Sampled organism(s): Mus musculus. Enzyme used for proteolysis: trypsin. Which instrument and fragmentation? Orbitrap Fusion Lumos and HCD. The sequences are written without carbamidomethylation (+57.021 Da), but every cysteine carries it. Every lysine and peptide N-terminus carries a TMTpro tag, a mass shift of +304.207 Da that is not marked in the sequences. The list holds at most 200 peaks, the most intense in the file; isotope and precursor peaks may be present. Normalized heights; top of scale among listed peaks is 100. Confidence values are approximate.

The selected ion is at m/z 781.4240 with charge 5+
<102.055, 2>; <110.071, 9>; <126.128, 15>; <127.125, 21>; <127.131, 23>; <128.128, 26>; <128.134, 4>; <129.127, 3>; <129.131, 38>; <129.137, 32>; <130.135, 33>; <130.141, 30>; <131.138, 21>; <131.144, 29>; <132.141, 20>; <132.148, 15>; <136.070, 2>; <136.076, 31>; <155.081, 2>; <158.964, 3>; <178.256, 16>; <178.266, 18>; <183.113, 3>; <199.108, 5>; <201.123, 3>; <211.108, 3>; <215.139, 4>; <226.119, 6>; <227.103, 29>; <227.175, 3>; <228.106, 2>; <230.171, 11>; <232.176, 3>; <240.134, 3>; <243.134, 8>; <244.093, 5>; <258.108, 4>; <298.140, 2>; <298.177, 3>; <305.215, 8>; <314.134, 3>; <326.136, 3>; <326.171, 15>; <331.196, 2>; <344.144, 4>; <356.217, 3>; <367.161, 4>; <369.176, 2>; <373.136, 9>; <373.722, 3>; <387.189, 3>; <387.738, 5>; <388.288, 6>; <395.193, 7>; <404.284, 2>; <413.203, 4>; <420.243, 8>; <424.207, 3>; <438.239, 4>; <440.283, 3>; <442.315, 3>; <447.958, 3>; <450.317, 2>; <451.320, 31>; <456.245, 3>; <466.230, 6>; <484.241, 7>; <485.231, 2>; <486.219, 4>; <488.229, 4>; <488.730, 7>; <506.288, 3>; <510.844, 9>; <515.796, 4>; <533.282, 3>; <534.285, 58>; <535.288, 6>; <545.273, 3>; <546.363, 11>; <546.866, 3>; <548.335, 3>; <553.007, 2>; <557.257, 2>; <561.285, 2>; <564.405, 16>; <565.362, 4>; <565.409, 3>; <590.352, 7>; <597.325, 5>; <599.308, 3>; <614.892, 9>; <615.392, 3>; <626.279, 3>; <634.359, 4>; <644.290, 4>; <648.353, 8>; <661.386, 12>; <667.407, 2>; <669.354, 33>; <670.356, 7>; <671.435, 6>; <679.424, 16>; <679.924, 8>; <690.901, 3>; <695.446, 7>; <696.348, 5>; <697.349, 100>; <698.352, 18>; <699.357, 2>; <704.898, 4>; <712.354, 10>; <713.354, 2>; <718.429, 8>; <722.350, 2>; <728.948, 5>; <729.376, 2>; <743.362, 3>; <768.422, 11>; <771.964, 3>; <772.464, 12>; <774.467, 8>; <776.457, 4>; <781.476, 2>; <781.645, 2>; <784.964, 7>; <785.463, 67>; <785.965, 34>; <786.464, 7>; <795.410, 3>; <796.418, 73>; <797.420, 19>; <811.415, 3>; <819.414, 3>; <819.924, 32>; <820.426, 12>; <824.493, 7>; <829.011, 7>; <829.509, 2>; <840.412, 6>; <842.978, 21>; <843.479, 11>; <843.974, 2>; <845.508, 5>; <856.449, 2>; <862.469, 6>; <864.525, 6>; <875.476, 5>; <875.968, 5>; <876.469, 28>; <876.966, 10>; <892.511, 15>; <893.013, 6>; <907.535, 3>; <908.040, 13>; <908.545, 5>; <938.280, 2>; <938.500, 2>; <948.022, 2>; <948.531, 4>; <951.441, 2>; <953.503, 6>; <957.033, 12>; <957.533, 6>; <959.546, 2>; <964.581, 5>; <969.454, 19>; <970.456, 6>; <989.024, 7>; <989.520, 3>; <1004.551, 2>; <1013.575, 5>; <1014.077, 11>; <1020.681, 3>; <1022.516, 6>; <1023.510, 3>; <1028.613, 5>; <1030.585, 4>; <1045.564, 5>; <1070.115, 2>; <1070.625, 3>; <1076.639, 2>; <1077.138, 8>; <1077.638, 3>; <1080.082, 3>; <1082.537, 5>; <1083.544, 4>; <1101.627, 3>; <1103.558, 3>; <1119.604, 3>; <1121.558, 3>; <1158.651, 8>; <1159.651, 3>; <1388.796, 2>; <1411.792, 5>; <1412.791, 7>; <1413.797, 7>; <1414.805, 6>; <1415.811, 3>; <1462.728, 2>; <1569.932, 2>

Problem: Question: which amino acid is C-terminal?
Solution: It is lysine (K).

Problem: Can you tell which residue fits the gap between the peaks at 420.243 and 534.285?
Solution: Delta = 114.042; match: asparagine (N) (residue mass 114.043).

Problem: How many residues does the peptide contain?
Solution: Number of residues: 26.

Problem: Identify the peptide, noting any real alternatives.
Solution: DNYVPEVSALDQEIIEVDPDTKEMLK
Reliability: 0.99
Competing matches: none

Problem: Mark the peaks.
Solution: imm E at 102.055, tag reporter at 126.128, tag reporter at 127.125, tag reporter at 127.131, tag reporter at 128.128, tag reporter at 128.134, tag reporter at 129.127, tag reporter at 129.131, tag reporter at 129.137, tag reporter at 130.135, tag reporter at 130.141, tag reporter at 131.138, tag reporter at 131.144, tag reporter at 132.141, tag reporter at 132.148, imm Y at 136.076, int. PE-28 at 199.108, int. EI-28 at 215.139, int. PE at 227.103, int. II at 227.175, int. PE 13C at 228.106, int. EI at 243.134, int. DQ at 244.093, int. QE at 258.108, tag ion at 305.215, int. PDT at 314.134, int. EVD-18 at 326.136, int. VPE at 326.171, int. EVD at 344.144, int. EII at 356.217, int. DQE at 373.136, int. EVSA at 387.189, int. PEVS at 413.203, b1 at 420.243, y1 at 451.320, int. PEVSA at 484.241, int. LDQE at 486.219, a2 at 506.288, b2 at 534.285, b2 13C at 535.288, y2 at 564.405, y2 13C at 565.409, int. PEVSAL at 597.325, a3 at 669.354, a3 13C at 670.356, y6^2+ at 679.424, y6^2+ 13C at 679.924, y3 at 695.446, b3 at 697.349, b3 13C at 698.352, b3 13C2 at 699.357, a4 at 768.422, y8-18^2+ at 776.457, y8^2+ at 785.463, y8^2+ 13C at 785.965, y8^2+ 13C2 at 786.464, b4 at 796.418, b4 13C at 797.420, y4 at 824.493, y9^2+ at 842.978, y9^2+ 13C at 843.479, y9^2+ 13C2 at 843.974, int. PDTKE at 875.476, y10^2+ at 892.511, y10^2+ 13C at 893.013, y11-18^2+ at 948.022, y11-18^2+ 13C at 948.531, y11^2+ at 957.033, y11^2+ 13C at 957.533, y12^2+ at 1013.575, y12^2+ 13C at 1014.077, b6 at 1022.516, b6 13C at 1023.510, y13^2+ at 1070.115, y13^2+ 13C at 1070.625, y8 at 1569.932

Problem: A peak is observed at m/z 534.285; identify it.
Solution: What appears at m/z 534.285 is b2, namely the first 2 residues (DN), charge 1+.

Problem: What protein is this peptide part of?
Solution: Small ribosomal subunit protein eS17 (Rps17, P63276), residues 82 to 107.

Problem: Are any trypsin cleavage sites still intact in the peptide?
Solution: missed=1; after K22.

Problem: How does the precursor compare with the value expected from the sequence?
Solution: Error in ppm: +3.7 (calculated m/z 781.4211).